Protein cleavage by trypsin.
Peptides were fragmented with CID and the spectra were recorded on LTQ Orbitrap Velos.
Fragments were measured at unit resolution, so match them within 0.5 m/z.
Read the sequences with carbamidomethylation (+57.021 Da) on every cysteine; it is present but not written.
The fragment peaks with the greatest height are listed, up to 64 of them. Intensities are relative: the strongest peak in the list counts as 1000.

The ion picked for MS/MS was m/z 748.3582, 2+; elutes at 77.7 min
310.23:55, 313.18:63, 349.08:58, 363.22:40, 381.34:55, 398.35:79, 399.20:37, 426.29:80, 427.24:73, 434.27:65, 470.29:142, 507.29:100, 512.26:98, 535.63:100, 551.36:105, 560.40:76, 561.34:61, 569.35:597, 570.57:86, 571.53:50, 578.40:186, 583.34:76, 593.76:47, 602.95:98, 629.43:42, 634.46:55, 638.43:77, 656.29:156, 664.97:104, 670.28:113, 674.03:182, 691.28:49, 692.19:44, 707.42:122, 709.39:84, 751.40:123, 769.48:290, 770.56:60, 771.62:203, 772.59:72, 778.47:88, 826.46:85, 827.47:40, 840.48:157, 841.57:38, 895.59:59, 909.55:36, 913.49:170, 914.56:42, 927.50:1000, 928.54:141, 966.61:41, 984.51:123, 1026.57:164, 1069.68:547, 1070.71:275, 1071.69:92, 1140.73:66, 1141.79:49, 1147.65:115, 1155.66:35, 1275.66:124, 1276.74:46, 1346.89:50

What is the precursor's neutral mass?
A neutral mass of 1494.702 Da follows from (m/z − 1.00728) × 2.

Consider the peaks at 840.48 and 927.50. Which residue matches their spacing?
The difference is 87.02, which corresponds to serine (S), residue mass 87.03.

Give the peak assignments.
349.08 y(3)
512.26 y(4)
583.34 y(5)
670.28 y(6)
840.48 y(8)
927.50 y(9)
1026.57 y(10)
1155.66 y(11)
470.29 b(5)
569.35 b(6)
656.29 b(7)
769.48 b(8)
826.46 b(9)
913.49 b(10)
984.51 b(11)
1147.65 b(12)
1275.66 b(13)
709.39 y(7)-H2O
909.55 y(9)-H2O
551.36 b(6)-H2O
638.43 b(7)-H2O
751.40 b(8)-H2O
895.59 b(10)-H2O
966.61 b(11)-H2O
313.18 a(4)
770.56 b(8) M+1
827.47 b(9) M+1
841.57 y(8) M+1
914.56 b(10) M+1
928.54 y(9) M+1
1276.74 b(13) M+1

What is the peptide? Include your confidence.
AAPTEVSLGSAYQAM 99%

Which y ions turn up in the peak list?
y3, y4, y5, y6, y8, y9, y10 and y11.